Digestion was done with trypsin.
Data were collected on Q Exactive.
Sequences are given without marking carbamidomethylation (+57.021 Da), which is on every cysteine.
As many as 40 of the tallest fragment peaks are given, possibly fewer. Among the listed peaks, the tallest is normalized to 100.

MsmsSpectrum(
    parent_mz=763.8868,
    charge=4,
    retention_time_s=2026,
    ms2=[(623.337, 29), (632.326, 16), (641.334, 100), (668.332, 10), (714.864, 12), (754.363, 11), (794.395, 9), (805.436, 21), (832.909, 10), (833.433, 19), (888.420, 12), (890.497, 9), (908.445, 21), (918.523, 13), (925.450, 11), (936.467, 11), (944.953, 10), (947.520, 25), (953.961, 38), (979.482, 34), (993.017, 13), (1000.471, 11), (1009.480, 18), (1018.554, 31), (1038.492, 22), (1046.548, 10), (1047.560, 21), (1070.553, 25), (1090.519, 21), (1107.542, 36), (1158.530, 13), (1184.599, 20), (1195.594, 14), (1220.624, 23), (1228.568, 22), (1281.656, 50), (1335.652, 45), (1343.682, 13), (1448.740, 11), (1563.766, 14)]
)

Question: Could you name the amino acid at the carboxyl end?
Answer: Lysine (K).

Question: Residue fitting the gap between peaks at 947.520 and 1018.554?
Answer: Peak-to-peak difference 71.034; matches alanine (A), residue mass 71.037.

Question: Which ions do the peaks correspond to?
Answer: 794.40 y6, 908.45 y7 +N, 979.48 y8 +A, 1107.54 y9 +Q, 1220.62 y10 +I, 1335.65 y11 +D, 668.33 y11^2, 1448.74 y12 +I, 1563.77 y13 +D, 832.91 y14^2 +T, 925.45 y16^2 +GQ, 953.96 y17^2 +G, 623.34 b5, 890.50 b8 +PLG, 947.52 b9 +G, 1018.55 b10 +A, 1090.52 y9-NH3, 888.42 y15-NH3^2, 944.95 y17-H2O^2, 1009.48 y18-NH3^2

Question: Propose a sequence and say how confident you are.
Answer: IMIHQPLGGAQGGQTDIDIQANEMLHHK (confidence 0.99)

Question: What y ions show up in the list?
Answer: y6, y7, y8, y9, y10, y11, y12, y13, y14, y16 and y17.